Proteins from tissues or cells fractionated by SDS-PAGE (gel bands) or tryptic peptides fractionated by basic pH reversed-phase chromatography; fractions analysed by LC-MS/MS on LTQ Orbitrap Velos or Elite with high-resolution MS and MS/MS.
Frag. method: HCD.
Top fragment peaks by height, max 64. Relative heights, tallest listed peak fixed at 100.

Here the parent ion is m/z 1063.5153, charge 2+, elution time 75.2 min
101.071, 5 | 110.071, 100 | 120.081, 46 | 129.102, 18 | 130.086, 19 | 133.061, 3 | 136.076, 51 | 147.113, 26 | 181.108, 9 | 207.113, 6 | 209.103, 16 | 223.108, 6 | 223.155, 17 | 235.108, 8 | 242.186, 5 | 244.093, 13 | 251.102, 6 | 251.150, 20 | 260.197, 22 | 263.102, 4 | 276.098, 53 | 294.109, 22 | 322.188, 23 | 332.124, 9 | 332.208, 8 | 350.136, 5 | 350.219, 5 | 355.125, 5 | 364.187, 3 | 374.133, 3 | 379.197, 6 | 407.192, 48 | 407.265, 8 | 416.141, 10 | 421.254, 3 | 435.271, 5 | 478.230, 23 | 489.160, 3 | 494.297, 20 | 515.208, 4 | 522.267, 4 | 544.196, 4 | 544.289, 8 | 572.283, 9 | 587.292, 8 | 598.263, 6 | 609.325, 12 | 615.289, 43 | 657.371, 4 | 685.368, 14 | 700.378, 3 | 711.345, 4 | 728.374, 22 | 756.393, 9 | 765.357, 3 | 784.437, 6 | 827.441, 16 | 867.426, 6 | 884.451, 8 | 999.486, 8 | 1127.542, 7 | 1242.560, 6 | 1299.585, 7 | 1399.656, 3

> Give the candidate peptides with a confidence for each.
{"(carb)-SYLAHLVGDQDQFDSFLK": "almost certain"}

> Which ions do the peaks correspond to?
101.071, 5 Imm-Q | 110.071, 100 Imm-H | 120.081, 46 Imm-F | 129.102, 18 y1-H2O+ | 130.086, 19 y1-NH3+ | 133.061, 3 ? | 136.076, 51 Imm-Y | 147.113, 26 y1+ | 181.108, 9 internal-AH-CO | 207.113, 6 internal-SF-CO | 209.103, 16 internal-AH | 223.108, 6 ? | 223.155, 17 internal-HL-CO | 235.108, 8 internal-SF | 242.186, 5 y2-H2O+ | 244.093, 13 internal-DQ | 251.102, 6 ? | 251.150, 20 internal-HL | 260.197, 22 y2+ | 263.102, 4 internal-FD | 276.098, 53 b2-H2O+ | 294.109, 22 b2+ | 322.188, 23 internal-LAH | 332.124, 9 internal-FDS-H2O | 332.208, 8 ? | 350.136, 5 internal-FDS | 350.219, 5 internal-HLV | 355.125, 5 ? | 364.187, 3 ? | 374.133, 3 ? | 379.197, 6 a3+ | 407.192, 48 b3+ | 407.265, 8 y3+ | 416.141, 10 internal-GDQD | 421.254, 3 internal-AHLV | 435.271, 5 internal-LAHL | 478.230, 23 b4+ | 489.160, 3 ? | 494.297, 20 y4+ | 515.208, 4 ? | 522.267, 4 ? | 544.196, 4 ? | 544.289, 8 ? | 572.283, 9 ? | 587.292, 8 a5+ | 598.263, 6 ? | 609.325, 12 y5+ | 615.289, 43 b5+ | 657.371, 4 ? | 685.368, 14 ? | 700.378, 3 a6+ | 711.345, 4 ? | 728.374, 22 b6+ | 756.393, 9 y6+ | 765.357, 3 ? | 784.437, 6 ? | 827.441, 16 b7+ | 867.426, 6 y7-NH3+ | 884.451, 8 ? | 999.486, 8 b9+ | 1127.542, 7 b10+ | 1242.560, 6 ? | 1299.585, 7 y11+ | 1399.656, 3 ?